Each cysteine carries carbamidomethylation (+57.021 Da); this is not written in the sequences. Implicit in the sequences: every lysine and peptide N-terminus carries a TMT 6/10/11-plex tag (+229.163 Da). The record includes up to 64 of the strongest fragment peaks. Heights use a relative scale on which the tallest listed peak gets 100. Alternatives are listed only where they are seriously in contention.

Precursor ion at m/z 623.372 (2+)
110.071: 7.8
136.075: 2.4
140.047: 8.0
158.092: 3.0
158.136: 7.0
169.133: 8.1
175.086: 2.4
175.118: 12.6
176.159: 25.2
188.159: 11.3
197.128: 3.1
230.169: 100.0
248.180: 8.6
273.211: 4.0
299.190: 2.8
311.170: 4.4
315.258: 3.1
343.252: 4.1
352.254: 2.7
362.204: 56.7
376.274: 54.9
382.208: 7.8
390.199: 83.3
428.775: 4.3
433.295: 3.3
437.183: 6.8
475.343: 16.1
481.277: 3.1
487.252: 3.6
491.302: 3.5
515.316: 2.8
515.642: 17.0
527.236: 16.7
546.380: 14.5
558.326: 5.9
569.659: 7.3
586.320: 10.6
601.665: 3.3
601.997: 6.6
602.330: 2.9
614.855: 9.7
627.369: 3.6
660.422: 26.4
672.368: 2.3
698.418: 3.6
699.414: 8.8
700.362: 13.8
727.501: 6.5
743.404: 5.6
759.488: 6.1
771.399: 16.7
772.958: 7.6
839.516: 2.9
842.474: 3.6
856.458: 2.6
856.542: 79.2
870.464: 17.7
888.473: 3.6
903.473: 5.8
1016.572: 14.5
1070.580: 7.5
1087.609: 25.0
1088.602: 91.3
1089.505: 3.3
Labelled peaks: 376.274 [y1 +K], 475.343 [y2 +V], 546.380 [y3 +A], 660.422 [y4 +N], 759.488 [y5 +V], 856.542 [y6 +P], 428.775 [y6^2+], 390.199 [b1 +C], 487.252 [b2 +P], 586.320 [b3 +V], 700.362 [b4 +N], 771.399 [b5 +A], 870.464 [b6 +V], 839.516 [y6-NH3], 362.204 [a1], 558.326 [a3], 672.368 [a4], 743.404 [a5], 842.474 [a6], 614.855 [prec-NH3^2+], 169.133 [PV-CO internal], 197.128 [PV internal], 311.170 [PVN internal], 382.208 [PVNA internal], 481.277 [PVNAV internal], 230.169 [intact tag]
Potential peptides:
1) CPVNAVK, probability 0.99
Modified residues: only the fixed ones
Chemical formula: C49[13C]8H98N12[15N]2O14S
Calculated mass: 1244.7317 Da
Bonds covered: 6 of 6
Organism: Nematostella vectensis

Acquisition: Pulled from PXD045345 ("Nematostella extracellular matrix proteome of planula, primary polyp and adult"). Species of origin: Nematostella vectensis. Experimental condition: material: decellularized mesoglea (extracellular matrix). Peptides were produced with trypsin as the protease. MS/MS acquired on Q Exactive.